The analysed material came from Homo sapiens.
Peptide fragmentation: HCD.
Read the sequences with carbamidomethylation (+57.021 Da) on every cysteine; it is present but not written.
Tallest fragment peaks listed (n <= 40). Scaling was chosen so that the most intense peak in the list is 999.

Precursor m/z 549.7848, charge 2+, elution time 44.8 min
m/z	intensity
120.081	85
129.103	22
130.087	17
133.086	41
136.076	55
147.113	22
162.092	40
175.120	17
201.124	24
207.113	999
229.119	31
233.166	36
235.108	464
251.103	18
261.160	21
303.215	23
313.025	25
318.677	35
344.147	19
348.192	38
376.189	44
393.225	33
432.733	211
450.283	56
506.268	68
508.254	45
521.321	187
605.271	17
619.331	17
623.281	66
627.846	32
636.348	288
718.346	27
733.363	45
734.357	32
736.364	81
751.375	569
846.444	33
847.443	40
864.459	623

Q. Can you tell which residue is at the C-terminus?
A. Lysine, K.

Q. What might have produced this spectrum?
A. SFLDDAFRK
Certainty: high, 99%

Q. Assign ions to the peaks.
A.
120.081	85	imm. F
129.103	22	y1-18
130.087	17	y1-17
133.086	41	?
136.076	55	?
147.113	22	y1
162.092	40	?
175.120	17	?
201.124	24	internal LD-28
207.113	999	a2
229.119	31	internal LD
233.166	36	internal FL-28
235.108	464	b2
251.103	18	?
261.160	21	internal FL
303.215	23	y2
313.025	25	?
318.677	35	y5^2
344.147	19	internal LDD
348.192	38	b3
376.189	44	y6^2
393.225	33	?
432.733	211	y7^2
450.283	56	y3
506.268	68	y8^2
508.254	45	?
521.321	187	y4
605.271	17	?
619.331	17	?
623.281	66	?
627.846	32	?
636.348	288	y5
718.346	27	?
733.363	45	y6-18
734.357	32	?
736.364	81	?
751.375	569	y6
846.444	33	y7-18
847.443	40	?
864.459	623	y7

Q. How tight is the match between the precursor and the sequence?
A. Against the calculated m/z of 549.7826, the error is +4.1 ppm.

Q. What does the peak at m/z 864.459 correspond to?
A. For m/z 864.459, the assignment is y7: the last 7 residues (LDDAFRK), charge 1+.

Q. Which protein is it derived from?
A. Cytoplasmic dynein 1 heavy chain 1 (DYNC1H1, Q14204), residues 3613 to 3621.

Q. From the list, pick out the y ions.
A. y1, y2, y3, y4, y5, y6, y7 and y8.